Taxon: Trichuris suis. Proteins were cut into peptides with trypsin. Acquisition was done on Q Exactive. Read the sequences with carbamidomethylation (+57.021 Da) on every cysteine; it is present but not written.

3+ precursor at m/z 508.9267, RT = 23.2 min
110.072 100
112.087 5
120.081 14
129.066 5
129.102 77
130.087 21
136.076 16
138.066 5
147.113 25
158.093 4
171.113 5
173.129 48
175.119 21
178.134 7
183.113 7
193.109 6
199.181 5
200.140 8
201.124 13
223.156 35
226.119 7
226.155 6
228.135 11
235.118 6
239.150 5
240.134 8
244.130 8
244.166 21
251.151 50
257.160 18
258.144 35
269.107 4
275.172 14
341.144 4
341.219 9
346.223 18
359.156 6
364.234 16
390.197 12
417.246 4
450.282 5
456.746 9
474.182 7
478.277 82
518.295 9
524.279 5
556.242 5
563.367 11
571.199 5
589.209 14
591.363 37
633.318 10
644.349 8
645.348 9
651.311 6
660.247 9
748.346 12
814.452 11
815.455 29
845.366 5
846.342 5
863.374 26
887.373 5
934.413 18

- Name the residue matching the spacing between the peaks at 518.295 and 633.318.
  Gap of 115.023 observed, consistent with residue mass 115.027 for aspartate (D).

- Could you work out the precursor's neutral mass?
  The calculation (m/z − 1.00728) × 3 returns 1523.758 Da.

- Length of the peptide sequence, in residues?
  It has 13 residues.

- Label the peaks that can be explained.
  147.113 [y1]; 275.172 [y2]; 390.197 [y3]; 518.295 [y4]; 633.318 [y5]; 748.346 [y6]; 863.374 [y7]; 934.413 [y8]; 251.151 [b2]; 364.234 [b3]; 478.277 [b4]; 591.363 [b5]; 129.102 [y1-H2O]; 130.087 [y1-NH3]; 257.160 [y2-H2O]; 258.144 [y2-NH3]; 845.366 [y7-H2O]; 846.342 [y7-NH3]; 346.223 [b3-H2O]; 223.156 [a2]; 450.282 [a4]; 563.367 [a5]; 200.140 [internal-IN-CO]; 228.135 [internal-IN]; 244.130 [internal-DK]; 341.219 [internal-LIN]; 359.156 [internal-DDK]; 474.182 [internal-DDDK]; 110.072 [immonium H]

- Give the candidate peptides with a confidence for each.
  1) HLINIADDDKDQK: 0.99